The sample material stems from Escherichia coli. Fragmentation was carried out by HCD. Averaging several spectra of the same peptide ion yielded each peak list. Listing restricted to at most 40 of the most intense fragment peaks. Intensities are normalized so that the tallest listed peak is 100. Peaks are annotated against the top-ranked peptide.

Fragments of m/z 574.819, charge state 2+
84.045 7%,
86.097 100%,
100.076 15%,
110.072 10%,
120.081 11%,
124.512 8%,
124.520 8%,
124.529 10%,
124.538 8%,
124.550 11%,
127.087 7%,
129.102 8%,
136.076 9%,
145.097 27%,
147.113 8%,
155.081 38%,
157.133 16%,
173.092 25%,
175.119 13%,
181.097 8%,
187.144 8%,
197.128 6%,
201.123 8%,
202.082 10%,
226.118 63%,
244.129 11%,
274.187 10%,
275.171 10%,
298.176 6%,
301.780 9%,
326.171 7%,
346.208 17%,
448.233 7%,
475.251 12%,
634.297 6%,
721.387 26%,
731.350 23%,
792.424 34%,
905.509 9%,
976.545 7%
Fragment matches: {"147.113": "y1 +K", "275.171": "y3 +GA", "346.208": "y4 +A", "475.251": "y5 +E", "721.387": "y7 +FV", "792.424": "y8 +A", "905.509": "y9 +L", "976.545": "y10 +A", "173.092": "b2 +AT", "244.129": "b3 +A", "129.102": "y1-H2O", "201.123": "y2-NH3", "155.081": "b2-H2O", "226.118": "b3-H2O", "145.097": "a2", "84.045": "imm. E-H2O", "86.097": "imm. L/I", "120.081": "imm. F"}
Candidates:
1. ATALAFVEAGAK (near certain)
Modifications: none
Molecular formula: C52H85N13O16
Theoretical neutral mass: 1147.6237 Da
Cleavages seen: 8 of 11
Taxon: Escherichia coli
Residues whose order the peaks leave open: A1-T2, F6-V7, G10-A11